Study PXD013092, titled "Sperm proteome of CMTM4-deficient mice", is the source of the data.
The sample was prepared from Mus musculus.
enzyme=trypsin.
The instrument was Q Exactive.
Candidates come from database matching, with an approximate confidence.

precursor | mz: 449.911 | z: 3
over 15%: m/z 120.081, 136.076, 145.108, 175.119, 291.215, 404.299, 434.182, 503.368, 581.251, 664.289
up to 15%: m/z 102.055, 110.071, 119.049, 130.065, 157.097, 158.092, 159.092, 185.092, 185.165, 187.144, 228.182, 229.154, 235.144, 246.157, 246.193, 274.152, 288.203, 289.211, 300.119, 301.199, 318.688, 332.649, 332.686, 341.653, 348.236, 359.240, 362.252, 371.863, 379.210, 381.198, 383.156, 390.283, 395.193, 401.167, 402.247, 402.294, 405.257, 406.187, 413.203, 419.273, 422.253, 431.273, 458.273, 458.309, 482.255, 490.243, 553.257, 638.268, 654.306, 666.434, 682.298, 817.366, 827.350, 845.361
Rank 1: [iTRAQ4plex]-EC[Carbamidomethyl]FTYVLK[iTRAQ4plex]
Probability correct: 0.99
Chemical formula: C57[13C]6H98N12[15N]2O16S
Bonds covered: 7 of 7
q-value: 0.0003
Protein's organism: Mus musculus
Observed mass: 1346.711 Da
Identified fragments: 102.055 Imm-E | 120.081 Imm-F | 136.076 Imm-Y | 145.108 tag ion | 246.157 a1+ | 274.152 b1+ | 291.215 y1+ | 404.299 y2+ | 406.187 a2+ | 434.182 b2+ | 503.368 y3+ | 553.257 a3+ | 581.251 b3+ | 654.306 a4+ | 664.289 b4-H2O+ | 666.434 y4+ | 682.298 b4+ | 817.366 a5+ | 827.350 b5-H2O+ | 845.361 b5+